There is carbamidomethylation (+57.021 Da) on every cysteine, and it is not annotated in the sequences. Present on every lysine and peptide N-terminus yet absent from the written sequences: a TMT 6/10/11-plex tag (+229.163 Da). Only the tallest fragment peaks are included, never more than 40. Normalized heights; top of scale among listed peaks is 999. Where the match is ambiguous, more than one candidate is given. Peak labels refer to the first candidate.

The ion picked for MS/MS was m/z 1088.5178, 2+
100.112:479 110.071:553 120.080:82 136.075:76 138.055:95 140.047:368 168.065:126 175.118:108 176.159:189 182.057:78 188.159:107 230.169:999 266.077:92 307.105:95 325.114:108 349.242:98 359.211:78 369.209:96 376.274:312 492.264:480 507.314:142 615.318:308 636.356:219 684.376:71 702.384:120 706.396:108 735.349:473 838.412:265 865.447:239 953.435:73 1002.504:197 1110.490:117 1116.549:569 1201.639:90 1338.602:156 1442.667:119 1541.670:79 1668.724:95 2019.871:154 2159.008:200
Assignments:
F immonium: 120.080
intact tag: 230.169
a1: 349.242
y1: 376.274
b2: 492.264
y2: 507.314
y3: 636.356
b4: 735.349
y5: 838.412
y6: 953.435
b8: 1110.490
b10: 1338.602
Sequence: FDQDGNGFIDSDEMK
Posterior probability: 99%
Mods: only the fixed ones; Formula: C88[13C]8H144N20[15N]2O33S; Error: +0.7 ppm; Share of listed intensity explained: 41%; Bonds covered: 8 of 14; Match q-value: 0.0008; Protein: EF-hand domain-containing protein (NEMVEDRAFT_v1g161862, A7RRE8); Organism: Nematostella vectensis

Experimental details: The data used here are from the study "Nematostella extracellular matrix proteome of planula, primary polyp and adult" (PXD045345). Organism(s): Nematostella vectensis. Recorded for this sample: material: decellularized mesoglea (extracellular matrix). Enzyme used for proteolysis: trypsin. The spectra were recorded on Q Exactive.